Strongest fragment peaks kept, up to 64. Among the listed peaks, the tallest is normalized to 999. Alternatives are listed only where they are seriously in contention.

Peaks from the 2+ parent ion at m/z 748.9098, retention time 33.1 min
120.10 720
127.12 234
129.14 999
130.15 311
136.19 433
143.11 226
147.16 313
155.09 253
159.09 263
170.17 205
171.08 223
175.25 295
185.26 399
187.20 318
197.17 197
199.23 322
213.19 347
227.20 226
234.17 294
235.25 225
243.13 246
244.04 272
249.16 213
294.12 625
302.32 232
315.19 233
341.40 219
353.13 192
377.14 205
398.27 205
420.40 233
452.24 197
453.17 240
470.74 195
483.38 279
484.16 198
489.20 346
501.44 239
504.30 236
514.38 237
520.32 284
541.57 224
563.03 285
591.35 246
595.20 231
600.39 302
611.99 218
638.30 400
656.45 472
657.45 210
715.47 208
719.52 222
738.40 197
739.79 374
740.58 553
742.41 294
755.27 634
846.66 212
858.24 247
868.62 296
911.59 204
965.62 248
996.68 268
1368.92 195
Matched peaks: y_1-H2O 129.14; imm(F) 120.10; y_7 755.27; y_2 294.12; y_6 656.45; p-H2O++ 739.79; y_1 147.16; y_8 868.62; b_7 742.41; b_5-H2O 483.38; y_9 996.68; b_5 501.44; b_3 315.19; y_6 isotope 657.45; y_3-H2O 377.14; y_7-NH3 738.40; y_4 452.24; y_13 1368.92
Call: KGESVQIVGFGTFK
Confidence in the match: almost certain
Modified residues: none | Formula: C69H109N17O20 | Error: +1.0 ppm | Cleavages seen: 9 of 13 | Source protein: DNA-binding protein HU (hup, P57144) | Measured neutral mass: 1495.805 Da

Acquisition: The biological source of the sample is Buchnera aphidicola str. APS (Acyrthosiphon pisum). Experimental condition: strain: APS (symbiont of Acyrthosiphon pisum); material: Buchnera cells isolated from pea aphids; host: Acyrthosiphon pisum line LSR1, 4th instar. For digestion, trypsin was used. The experiment used Orbitrap Fusion as its mass spectrometer. The fragment scans are low resolution (about ±0.5 m/z).